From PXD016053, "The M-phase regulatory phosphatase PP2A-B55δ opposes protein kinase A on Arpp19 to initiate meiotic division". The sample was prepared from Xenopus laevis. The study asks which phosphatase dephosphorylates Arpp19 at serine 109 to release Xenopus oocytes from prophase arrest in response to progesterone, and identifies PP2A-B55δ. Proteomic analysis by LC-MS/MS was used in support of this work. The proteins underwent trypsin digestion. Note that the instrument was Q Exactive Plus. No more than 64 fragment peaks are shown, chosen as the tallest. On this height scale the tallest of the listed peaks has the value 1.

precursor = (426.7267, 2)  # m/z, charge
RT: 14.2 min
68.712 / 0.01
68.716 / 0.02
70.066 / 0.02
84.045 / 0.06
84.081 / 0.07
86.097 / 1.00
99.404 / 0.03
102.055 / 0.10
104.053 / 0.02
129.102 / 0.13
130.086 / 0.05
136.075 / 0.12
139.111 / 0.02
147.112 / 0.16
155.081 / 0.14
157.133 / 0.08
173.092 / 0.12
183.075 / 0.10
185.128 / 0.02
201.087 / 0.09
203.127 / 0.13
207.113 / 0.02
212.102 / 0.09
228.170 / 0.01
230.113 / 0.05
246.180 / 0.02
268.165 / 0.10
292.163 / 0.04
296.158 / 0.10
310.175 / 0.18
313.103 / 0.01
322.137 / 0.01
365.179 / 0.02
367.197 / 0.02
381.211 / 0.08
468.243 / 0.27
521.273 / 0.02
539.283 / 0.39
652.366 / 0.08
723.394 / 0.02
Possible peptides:
1. EAIASAYK 99%
Modified residues: none; Bonds covered: 7 of 7; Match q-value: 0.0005; Observed mass: 851.439 Da
Marked peaks: {"imm. L/I": 86.097, "y5": 539.283, "y4": 468.243, "y2": 310.175, "y1": 147.112, "y1-H2O": 129.102, "a2": 173.092, "imm. Y": 136.075, "b3-H2O": 296.158, "b2-H2O": 183.075, "a1": 102.055, "b2": 201.087, "int. ASA-H2O": 212.102, "y6": 652.366, "int. AI-CO": 157.133, "y3": 381.211, "imm. K-NH3": 84.081, "imm. E-H2O": 84.045, "int. ASA": 230.113, "y1-NH3": 130.086, "y2-H2O": 292.163, "y5-H2O": 521.273, "int. AI": 185.128, "b4-H2O": 367.197, "y7": 723.394, "int. SAY": 322.137}